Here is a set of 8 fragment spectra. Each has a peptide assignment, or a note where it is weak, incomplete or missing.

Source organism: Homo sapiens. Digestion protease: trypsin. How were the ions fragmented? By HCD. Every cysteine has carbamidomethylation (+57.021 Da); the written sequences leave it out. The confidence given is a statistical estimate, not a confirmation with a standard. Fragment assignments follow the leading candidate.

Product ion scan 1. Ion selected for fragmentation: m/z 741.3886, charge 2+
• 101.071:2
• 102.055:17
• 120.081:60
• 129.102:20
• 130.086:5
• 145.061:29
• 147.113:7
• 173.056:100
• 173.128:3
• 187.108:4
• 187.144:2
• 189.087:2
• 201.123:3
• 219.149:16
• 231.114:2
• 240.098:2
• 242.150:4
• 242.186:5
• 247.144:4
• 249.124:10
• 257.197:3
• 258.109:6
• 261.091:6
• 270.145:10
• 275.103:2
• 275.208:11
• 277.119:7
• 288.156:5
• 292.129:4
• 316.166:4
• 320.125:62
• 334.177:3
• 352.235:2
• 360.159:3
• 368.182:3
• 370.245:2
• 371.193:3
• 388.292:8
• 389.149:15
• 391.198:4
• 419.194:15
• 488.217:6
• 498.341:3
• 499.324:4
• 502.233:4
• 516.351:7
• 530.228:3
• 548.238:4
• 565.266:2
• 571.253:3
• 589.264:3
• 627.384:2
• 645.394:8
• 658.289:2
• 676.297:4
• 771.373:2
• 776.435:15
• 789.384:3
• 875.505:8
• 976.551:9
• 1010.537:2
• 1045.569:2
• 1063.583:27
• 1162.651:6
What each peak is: 147.11 y1, 275.21 y2, 388.29 y3, 516.35 y4, 645.39 y5, 776.44 y6, 875.51 y7, 976.55 y8, 1063.58 y9, 1162.65 y10, 173.06 b1, 320.13 b2, 419.19 b3, 129.10 y1-H2O, 130.09 y1-NH3, 257.20 y2-H2O, 498.34 y4-H2O, 499.32 y4-NH3, 627.38 y5-H2O, 1045.57 y9-H2O, 488.22 b4-H2O, 589.26 b5-H2O, 145.06 a1, 292.13 a2, 391.20 a3, 173.13 TV-CO internal, 187.11 VS internal, 189.09 ST internal, 201.12 TV internal, 219.15 FV-CO internal, 240.10 EQ-H2O internal, 242.15 QL internal, 242.19 LK internal, 247.14 FV internal, 258.11 EQ internal, 261.09 ME internal, 270.15 VST-H2O internal, 288.16 VST internal, 316.17 FVS-H2O internal, 334.18 FVS internal, 360.16 VME internal, 370.25 QLK internal, 371.19 EQL internal, 389.15 MEQ internal, 502.23 MEQL internal, 101.07 immonium Q, 102.06 immonium E, 120.08 immonium F
Interpretation: (carb)-EFVSTVMEQLKK [99%]
Monoisotopic mass: 1480.7596 Da
Organism: Homo sapiens
Order not fixed by the main ion series: none

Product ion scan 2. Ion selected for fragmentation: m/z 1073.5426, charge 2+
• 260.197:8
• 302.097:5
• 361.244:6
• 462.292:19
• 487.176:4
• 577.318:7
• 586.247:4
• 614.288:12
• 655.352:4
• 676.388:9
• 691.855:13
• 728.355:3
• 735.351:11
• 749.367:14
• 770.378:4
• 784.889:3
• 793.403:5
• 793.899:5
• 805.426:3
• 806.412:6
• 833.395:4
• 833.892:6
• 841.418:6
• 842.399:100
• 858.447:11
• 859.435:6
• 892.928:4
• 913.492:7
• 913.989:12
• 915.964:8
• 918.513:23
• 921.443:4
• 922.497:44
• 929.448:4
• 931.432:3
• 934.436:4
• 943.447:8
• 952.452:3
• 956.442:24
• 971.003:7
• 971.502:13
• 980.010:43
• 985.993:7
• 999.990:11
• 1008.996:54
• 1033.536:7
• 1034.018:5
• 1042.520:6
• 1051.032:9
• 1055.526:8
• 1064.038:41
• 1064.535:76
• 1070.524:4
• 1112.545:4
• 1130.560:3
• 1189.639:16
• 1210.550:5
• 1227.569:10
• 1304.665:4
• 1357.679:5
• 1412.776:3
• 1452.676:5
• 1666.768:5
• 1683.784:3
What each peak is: 260.20 y2, 361.24 y3, 462.29 y4, 577.32 y5, 676.39 y6, 805.43 y7, 918.51 y8, 1033.54 y9, 1189.64 y10, 1304.67 y11, 922.50 y16 2+, 980.01 y17 2+, 302.10 b3, 487.18 b5, 586.25 b6, 841.42 b8, 956.44 b9, 1112.55 b10, 1227.57 b11, 614.29 b11 2+, 735.35 b13 2+, 784.89 b14 2+, 1683.78 b15, 842.40 b15 2+, 892.93 b16 2+, 943.45 b17 2+, 999.99 b18 2+, 913.49 y16-H2O 2+, 913.99 y16-NH3 2+, 971.00 y17-H2O 2+, 971.50 y17-NH3 2+, 1210.55 b11-NH3, 1452.68 b13-NH3, 1666.77 b15-NH3, 833.40 b15-H2O 2+, 833.89 b15-NH3 2+, 934.44 b17-H2O 2+, 1064.04 p-H2O 2+, 1064.54 p-NH3 2+
Interpretation: ADDANVVRDRDLEVDTTLK selected as M+1 [90%]
Monoisotopic mass: 2144.0709 Da
Organism: Homo sapiens
Order not fixed by the main ion series: A1-D2, A4-N5, V7-R8

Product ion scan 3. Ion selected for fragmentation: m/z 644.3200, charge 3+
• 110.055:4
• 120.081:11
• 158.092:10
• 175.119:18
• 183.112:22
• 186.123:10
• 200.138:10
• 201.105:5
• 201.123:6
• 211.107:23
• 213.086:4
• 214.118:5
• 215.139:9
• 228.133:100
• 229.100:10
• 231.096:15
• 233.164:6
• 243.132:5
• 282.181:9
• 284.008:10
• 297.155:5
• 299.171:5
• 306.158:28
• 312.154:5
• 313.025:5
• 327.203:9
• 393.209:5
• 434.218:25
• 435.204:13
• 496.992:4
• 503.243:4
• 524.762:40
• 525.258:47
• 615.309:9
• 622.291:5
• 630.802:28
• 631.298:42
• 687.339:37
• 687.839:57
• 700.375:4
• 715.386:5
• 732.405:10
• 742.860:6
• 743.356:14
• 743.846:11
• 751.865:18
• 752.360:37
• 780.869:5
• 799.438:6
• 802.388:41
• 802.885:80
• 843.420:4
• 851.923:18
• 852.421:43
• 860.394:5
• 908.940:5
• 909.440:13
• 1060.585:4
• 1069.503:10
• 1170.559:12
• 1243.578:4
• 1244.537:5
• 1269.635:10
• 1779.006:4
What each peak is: 175.12 y1, 306.16 y2, 435.20 y3, 525.26 y8 2+, 631.30 y10 2+, 687.84 y11 2+, 752.36 y12 2+, 802.89 y13 2+, 852.42 y14 2+, 909.44 y15 2+, 228.13 b2, 327.20 b3, 158.09 y1-NH3, 1243.58 y10-H2O, 622.29 y10-H2O 2+, 743.36 y12-H2O 2+, 743.85 y12-NH3 2+, 843.42 y14-H2O 2+, 211.11 b2-NH3, 200.14 a2, 183.11 VT-H2O internal, 186.12 NV-CO internal, 201.12 VT internal, 213.09 PD internal, 214.12 NV internal, 215.14 TL internal, 231.10 TE internal, 243.13 EI internal
Interpretation: INVTEIPDTLREDQ(deam)MR [99%]
Monoisotopic mass: 1929.9466 Da
Organism: Homo sapiens
Order not fixed by the main ion series: P7-D8, T9-D13

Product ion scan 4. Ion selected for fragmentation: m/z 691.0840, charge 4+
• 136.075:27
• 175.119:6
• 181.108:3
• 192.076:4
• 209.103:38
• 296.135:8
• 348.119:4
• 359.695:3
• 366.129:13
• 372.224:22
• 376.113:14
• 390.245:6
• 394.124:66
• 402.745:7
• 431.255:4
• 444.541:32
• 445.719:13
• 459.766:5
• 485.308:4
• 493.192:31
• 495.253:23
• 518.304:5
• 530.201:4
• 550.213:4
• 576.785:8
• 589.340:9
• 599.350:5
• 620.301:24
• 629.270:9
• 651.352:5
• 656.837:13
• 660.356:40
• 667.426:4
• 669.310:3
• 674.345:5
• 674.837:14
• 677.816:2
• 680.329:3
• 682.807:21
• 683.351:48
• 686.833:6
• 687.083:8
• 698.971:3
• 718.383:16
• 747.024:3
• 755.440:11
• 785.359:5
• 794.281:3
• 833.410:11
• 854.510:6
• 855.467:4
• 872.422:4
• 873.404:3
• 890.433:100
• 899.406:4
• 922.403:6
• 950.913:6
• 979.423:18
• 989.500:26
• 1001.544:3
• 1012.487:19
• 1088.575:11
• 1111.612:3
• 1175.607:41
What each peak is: 175.12 y1, 390.25 y3, 518.30 y4, 589.34 y5, 718.38 y6, 359.70 y6 2+, 833.41 y7, 890.43 y8, 445.72 y8 2+, 989.50 y9, 495.25 y9 2+, 576.79 y10 2+, 620.30 y11 2+, 677.82 y12 2+, 872.42 y8-H2O, 873.40 y8-NH3, 686.83 p-NH3 4+, 348.12 DSY-H2O internal, 366.13 DSY internal, 136.08 immonium Y, 687.08 p-NH3 4+ isotope
Interpretation: PRHQ(deam)GVMVGMGQKDSYVGDEAQSKR [45%] or PRHQGVMVGMGQ(deam)KDSYVGDEAQSKR [35%] or PRHQGVMVGMGQKDSYVGDEAQSKR selected as M+1 [10%]

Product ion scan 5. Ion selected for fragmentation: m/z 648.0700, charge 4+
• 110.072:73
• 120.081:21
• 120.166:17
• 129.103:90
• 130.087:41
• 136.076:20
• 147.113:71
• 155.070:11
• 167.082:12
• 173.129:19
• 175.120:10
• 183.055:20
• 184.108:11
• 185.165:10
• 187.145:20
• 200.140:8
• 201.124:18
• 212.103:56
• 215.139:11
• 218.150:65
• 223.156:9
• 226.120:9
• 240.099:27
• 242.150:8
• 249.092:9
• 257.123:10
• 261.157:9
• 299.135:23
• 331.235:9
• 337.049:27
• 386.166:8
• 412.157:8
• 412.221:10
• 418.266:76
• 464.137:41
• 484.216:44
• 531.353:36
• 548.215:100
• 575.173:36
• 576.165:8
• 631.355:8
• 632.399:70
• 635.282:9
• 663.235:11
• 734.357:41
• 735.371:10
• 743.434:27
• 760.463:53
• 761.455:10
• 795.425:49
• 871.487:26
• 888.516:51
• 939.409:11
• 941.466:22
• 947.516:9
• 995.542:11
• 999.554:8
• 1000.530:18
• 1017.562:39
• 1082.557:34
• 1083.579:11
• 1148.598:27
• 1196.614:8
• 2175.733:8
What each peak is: 147.11 y1, 218.15 y2, 331.24 y3, 418.27 y4, 531.35 y5, 632.40 y6, 760.46 y7, 888.52 y8, 1017.56 y9, 1148.60 y10, 129.10 y1-H2O, 130.09 y1-NH3, 200.14 y2-H2O, 201.12 y2-NH3, 743.43 y7-NH3, 871.49 y8-NH3, 999.55 y9-H2O, 1000.53 y9-NH3, 240.10 b2-CH4SO, 187.15 TL-CO internal, 215.14 TL internal, 257.12 QQ internal, 386.17 EQQ internal, 110.07 immonium H
Interpretation: (ac)-M(ox)NESTRSVLHEVMEQQTLSIAK [90%]
Monoisotopic mass: 2588.2574 Da
Organism: Homo sapiens
Order not fixed by the main ion series: M1-V12

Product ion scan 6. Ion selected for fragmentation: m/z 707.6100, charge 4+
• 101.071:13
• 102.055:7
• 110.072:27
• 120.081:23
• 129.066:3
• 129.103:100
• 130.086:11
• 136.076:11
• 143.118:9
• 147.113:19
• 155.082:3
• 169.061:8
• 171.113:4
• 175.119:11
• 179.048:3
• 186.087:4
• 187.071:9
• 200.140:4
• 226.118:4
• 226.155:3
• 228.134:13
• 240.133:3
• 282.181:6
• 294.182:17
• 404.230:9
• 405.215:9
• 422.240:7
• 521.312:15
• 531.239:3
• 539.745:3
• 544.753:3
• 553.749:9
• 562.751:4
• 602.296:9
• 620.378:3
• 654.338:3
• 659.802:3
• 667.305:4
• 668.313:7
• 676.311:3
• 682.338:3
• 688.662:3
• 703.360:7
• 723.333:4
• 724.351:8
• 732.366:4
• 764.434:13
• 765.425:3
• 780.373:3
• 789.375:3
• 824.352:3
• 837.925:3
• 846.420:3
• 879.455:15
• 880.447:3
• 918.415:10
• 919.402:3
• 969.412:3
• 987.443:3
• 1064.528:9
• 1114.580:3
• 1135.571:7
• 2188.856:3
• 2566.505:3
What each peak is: 147.11 y1, 294.18 y2, 422.24 y3, 521.31 y4, 620.38 y5, 764.43 y7, 879.46 y8, 1064.53 y10, 1135.57 y11, 187.07 b2, 987.44 b9, 562.75 b10 2+, 688.66 b19 3+, 129.10 y1-H2O, 130.09 y1-NH3, 404.23 y3-H2O, 405.22 y3-NH3, 169.06 b2-H2O, 969.41 b9-H2O, 553.75 b10-H2O 2+, 724.35 b13-H2O 2+, 837.93 b15-H2O 2+, 102.06 a1, 703.36 p-NH3 4+, 129.07 AG internal, 143.12 VA-CO internal, 171.11 VA internal, 186.09 GQ internal, 200.14 VQ-CO internal, 228.13 VQ internal, 101.07 immonium Q, 110.07 immonium H, 120.08 immonium F
Interpretation: EGVKTENNDHIN(deam)LKVAGQDGSVVQFK [65%] or EGVKTENNDHINLKVAGQDGSVVQFK selected as M+1 [20%]
Organism: Homo sapiens

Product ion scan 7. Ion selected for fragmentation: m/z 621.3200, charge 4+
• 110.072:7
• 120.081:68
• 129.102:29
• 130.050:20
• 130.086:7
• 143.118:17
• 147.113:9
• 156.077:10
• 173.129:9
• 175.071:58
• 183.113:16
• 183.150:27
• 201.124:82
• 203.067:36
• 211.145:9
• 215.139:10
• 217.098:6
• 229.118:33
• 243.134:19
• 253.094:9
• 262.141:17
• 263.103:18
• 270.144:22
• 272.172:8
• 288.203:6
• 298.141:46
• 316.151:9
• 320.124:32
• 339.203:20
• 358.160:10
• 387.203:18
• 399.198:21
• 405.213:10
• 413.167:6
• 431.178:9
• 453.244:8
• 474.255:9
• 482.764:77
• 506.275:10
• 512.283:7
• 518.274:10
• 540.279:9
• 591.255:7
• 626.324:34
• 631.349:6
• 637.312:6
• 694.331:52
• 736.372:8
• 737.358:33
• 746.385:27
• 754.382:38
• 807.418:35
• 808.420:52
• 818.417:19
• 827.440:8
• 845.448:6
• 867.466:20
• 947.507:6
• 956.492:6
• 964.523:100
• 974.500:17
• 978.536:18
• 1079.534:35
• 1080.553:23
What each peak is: 147.11 y1, 262.14 y2, 399.20 y3, 512.28 y4, 626.32 y5, 754.38 y6, 867.47 y7, 964.52 y8, 482.76 y8 2+, 540.28 y9 2+, 203.07 b2, 316.15 b3, 431.18 b4, 129.10 y1-H2O, 130.09 y1-NH3, 736.37 y6-H2O, 737.36 y6-NH3, 474.26 y8-NH3 2+, 298.14 b3-H2O, 413.17 b4-H2O, 175.07 a2, 173.13 SL-CO internal, 183.11 SL-H2O internal, 183.15 PL-CO internal, 201.12 SL internal, 211.15 PL internal, 215.14 IE-CO internal, 229.12 LD internal, 243.13 IE internal, 253.09 HD internal, 339.20 PLQ internal, 358.16 DIE internal, 453.24 PLQN internal, 518.27 KQNF internal, 110.07 immonium H, 120.08 immonium F
Interpretation: DSLDIEVKQNFIDPLQNLHDK selected as M+1 [55%] or DSLDIEVKQN(deam)FIDPLQNLHDK [20%] or DSLDIEVKQ(deam)NFIDPLQNLHDK [15%]
Organism: Homo sapiens

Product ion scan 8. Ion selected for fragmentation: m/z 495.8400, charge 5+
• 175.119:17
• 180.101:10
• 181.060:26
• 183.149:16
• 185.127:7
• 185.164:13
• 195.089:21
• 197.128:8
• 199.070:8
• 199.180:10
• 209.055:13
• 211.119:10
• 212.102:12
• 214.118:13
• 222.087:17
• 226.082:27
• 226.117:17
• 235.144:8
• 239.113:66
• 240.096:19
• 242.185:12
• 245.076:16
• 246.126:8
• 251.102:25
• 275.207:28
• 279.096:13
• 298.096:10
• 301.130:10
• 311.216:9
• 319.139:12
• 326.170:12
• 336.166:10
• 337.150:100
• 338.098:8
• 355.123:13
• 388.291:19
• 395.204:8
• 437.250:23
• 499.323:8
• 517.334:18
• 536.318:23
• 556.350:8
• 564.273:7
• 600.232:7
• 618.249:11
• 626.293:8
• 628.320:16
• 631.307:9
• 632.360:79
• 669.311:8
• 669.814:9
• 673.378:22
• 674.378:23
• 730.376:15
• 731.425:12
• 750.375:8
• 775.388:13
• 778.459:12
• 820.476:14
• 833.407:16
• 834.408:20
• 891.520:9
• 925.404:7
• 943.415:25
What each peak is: 275.21 y2, 388.29 y3, 517.33 y4, 632.36 y5, 731.43 y6, 245.08 b2, 499.32 y4-H2O
Interpretation: EN(deam)GVTHPIDYHTTDYVDEIKK [85%]
Monoisotopic mass: 2474.1601 Da
Organism: Homo sapiens
Order not fixed by the main ion series: E1-N2, G3-Y15